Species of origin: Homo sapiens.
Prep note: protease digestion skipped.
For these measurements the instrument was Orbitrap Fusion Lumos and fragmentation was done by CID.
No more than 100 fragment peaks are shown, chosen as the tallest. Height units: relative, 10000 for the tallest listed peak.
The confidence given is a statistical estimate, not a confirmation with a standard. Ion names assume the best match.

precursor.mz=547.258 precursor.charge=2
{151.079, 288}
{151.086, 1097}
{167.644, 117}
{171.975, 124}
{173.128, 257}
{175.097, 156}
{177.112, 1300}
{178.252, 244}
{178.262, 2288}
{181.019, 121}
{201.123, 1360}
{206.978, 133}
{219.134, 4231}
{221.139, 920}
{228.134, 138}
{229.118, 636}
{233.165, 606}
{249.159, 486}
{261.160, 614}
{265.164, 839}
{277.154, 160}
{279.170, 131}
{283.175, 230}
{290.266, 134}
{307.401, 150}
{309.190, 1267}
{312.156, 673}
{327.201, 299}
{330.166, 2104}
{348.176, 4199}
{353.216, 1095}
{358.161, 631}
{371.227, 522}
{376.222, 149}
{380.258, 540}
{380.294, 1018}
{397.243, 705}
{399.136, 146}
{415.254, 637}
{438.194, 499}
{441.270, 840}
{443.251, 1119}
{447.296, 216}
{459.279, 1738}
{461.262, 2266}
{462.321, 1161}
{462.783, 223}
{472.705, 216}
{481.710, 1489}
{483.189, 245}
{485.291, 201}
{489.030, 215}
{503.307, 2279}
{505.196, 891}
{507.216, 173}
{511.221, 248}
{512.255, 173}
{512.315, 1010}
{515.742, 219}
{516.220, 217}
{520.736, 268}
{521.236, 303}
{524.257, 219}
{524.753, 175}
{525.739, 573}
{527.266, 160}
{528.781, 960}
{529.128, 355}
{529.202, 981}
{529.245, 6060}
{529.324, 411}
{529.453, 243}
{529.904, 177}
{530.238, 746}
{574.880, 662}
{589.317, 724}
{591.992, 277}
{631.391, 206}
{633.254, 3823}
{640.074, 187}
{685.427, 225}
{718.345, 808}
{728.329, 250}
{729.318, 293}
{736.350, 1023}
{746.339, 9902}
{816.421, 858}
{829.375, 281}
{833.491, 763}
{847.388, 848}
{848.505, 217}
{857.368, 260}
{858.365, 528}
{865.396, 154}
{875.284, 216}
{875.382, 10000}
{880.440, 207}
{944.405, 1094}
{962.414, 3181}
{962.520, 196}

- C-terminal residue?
  Residue: leucine or isoleucine (L/I).

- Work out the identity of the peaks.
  [(219.134, "y_2 +SL"), (348.176, "y_3 +E"), (461.262, "y_4 +I"), (589.317, "y_5 +Q"), (736.350, "y_6 +M[Oxidation]"), (865.396, "y_7 +E"), (229.118, "b_2 +DL"), (358.161, "b_3 +E"), (505.196, "b_4 +M[Oxidation]"), (633.254, "b_5 +Q"), (746.339, "b_6 +I"), (875.382, "b_7 +E"), (962.414, "b_8 +S"), (443.251, "y_4-H2O"), (718.345, "y_6-H2O"), (847.388, "y_7-H2O"), (728.329, "b_6-H2O"), (729.318, "b_6-NH3"), (857.368, "b_7-H2O"), (944.405, "b_8-H2O"), (201.123, "a_2"), (330.166, "a_3")]

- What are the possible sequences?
  DLEM[Oxidation]QIESL, 0.99